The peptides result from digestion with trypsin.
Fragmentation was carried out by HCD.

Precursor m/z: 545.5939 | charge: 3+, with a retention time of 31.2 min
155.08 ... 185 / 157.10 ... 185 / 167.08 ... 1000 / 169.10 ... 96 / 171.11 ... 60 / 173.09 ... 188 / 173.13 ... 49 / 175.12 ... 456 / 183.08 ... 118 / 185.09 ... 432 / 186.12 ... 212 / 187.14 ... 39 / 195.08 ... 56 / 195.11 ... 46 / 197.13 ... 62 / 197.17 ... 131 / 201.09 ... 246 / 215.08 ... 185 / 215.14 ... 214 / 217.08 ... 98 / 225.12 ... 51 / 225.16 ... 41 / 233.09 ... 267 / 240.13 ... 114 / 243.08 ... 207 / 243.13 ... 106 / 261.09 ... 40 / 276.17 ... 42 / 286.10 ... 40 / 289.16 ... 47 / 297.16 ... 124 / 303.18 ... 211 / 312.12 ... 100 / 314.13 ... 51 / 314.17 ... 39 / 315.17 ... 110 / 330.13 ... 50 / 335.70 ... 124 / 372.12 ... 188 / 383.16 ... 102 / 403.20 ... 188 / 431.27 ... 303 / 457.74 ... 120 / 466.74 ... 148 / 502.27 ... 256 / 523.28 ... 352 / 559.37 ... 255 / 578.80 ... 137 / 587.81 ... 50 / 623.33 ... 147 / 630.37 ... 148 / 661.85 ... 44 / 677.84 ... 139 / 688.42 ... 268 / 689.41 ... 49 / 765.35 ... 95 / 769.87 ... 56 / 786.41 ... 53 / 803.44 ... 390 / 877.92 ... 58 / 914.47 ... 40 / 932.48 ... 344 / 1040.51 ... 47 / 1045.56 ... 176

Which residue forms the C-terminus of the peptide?
R (arginine).

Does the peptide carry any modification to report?
No modifications to list.

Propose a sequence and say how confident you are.
EMEAELEDEKKQR
Conf.: 0.99

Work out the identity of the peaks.
173.09 = internal EA-CO, 175.12 = y1, 183.08 = internal EA-H2O, 201.09 = internal EA, 215.14 = internal EL-CO, 225.12 = internal EL-H2O, 233.09 = a2, 243.08 = b2-H2O, 243.13 = internal EL, 261.09 = b2, 303.18 = y2, 312.12 = internal EAE-H2O, 330.13 = internal EAE, 335.70 = y5-H2O++, 372.12 = b3-H2O, 431.27 = y3, 457.74 = y7-H2O++, 466.74 = y7++, 523.28 = y8++, 559.37 = y4, 578.80 = y9-H2O++, 587.81 = y9++, 623.33 = y10++, 688.42 = y5, 786.41 = y6-NH3, 803.44 = y6, 914.47 = y7-H2O, 932.48 = y7, 1045.56 = y8

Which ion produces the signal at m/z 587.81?
The ion y9++ gives the peak at m/z 587.81; it corresponds to the last 9 residues (ELEDEKKQR), charge 2+.